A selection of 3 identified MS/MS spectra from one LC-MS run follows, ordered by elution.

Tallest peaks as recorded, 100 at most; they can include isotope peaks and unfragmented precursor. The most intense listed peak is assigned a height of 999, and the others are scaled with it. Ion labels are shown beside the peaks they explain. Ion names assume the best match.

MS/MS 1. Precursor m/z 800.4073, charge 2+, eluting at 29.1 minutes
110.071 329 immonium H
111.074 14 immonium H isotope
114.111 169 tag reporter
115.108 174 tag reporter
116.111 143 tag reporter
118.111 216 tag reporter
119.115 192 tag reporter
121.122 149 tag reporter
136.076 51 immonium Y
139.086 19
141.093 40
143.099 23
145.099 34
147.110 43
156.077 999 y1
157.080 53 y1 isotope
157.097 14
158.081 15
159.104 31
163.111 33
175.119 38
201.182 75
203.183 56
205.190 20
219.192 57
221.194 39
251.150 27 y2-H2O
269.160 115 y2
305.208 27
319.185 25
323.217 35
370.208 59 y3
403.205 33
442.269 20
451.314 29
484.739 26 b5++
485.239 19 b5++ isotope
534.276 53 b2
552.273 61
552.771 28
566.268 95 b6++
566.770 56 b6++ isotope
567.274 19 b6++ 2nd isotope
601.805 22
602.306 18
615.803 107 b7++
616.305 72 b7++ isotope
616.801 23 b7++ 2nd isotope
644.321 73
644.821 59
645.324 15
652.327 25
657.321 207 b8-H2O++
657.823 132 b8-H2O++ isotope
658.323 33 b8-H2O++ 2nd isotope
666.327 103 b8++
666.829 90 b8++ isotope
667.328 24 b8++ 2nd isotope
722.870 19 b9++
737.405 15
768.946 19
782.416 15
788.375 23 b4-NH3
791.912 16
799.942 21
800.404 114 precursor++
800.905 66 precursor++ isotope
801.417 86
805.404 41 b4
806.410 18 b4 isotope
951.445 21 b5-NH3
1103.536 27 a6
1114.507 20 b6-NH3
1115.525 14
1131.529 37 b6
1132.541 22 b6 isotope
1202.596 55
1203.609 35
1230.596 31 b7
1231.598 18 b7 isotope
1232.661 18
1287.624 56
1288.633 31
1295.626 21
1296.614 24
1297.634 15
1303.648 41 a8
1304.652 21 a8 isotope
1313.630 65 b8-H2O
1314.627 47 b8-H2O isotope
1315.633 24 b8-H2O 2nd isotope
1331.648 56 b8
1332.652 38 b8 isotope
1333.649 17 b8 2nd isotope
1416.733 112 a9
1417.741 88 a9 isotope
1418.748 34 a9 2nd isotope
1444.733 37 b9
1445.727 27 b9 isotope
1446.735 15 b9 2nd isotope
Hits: {"(+304.21)-NDRDYYVTIH": "firm"}

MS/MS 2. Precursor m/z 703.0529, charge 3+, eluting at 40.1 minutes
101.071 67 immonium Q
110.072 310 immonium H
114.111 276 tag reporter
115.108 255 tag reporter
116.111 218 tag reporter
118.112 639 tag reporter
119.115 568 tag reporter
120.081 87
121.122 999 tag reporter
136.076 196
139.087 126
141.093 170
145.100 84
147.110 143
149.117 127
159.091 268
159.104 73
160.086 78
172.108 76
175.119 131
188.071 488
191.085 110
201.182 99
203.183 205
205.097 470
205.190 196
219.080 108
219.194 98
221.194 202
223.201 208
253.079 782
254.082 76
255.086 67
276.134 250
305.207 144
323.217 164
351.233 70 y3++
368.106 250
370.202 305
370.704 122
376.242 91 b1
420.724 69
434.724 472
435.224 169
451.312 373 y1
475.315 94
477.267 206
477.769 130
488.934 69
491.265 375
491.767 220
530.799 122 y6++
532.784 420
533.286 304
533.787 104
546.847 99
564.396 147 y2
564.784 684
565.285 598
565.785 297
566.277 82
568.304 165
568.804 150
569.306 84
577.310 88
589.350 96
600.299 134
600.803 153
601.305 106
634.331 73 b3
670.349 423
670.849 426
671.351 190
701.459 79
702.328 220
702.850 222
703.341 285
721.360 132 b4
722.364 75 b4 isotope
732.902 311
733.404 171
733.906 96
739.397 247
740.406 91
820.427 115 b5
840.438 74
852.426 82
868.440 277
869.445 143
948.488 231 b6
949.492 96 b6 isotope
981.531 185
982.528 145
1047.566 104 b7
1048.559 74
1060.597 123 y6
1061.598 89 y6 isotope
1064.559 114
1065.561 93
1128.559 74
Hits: {"(+304.21)-AEESVQVPMMHIK(+304.21)": "good"}

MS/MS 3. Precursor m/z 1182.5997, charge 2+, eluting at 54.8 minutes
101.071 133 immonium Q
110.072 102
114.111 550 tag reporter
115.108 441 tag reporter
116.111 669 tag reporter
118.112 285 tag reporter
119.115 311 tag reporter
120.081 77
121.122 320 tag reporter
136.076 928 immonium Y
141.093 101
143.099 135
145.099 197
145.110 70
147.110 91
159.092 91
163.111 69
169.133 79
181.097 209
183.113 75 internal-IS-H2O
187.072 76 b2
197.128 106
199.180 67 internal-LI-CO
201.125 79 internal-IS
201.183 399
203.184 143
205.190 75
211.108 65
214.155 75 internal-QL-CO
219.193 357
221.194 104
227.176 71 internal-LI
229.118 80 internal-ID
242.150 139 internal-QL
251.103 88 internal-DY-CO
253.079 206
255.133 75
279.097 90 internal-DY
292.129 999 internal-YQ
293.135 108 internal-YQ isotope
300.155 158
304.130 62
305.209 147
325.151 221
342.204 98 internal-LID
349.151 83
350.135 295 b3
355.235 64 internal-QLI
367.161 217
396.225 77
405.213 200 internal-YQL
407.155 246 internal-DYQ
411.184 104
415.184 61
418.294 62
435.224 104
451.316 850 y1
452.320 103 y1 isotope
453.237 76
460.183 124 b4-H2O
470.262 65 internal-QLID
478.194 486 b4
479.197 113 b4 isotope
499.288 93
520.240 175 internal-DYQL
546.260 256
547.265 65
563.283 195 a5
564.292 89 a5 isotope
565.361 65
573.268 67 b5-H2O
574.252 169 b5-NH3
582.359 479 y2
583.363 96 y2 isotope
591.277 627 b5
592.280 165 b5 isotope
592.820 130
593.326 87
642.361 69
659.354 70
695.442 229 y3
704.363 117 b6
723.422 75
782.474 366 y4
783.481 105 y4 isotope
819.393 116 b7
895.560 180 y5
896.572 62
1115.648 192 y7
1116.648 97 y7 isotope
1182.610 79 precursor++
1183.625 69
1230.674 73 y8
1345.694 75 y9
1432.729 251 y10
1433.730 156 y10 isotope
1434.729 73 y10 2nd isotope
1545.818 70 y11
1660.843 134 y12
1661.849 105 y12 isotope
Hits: {"ADYQLIDISDDGYLSLMK(+304.21)": "firm"}

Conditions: The sample derives from Penaeus vannamei. Shrimp (Penaeus vannamei) were injected with dsRNA against interferon regulatory factor (PvIRF) or control EGFP dsRNA, then infected with white spot syndrome virus 12 h later. Hepatopancreas was collected 12 h after infection, pooled into three subgroups per group, and profiled by iTRAQ quantitative proteomics. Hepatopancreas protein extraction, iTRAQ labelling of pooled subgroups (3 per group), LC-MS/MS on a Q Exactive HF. Sample details: material: hepatopancreas; treatment: white spot syndrome virus infection; time: 12 h post infection. Cleavage enzyme: trypsin. The instrument was Q Exactive HF.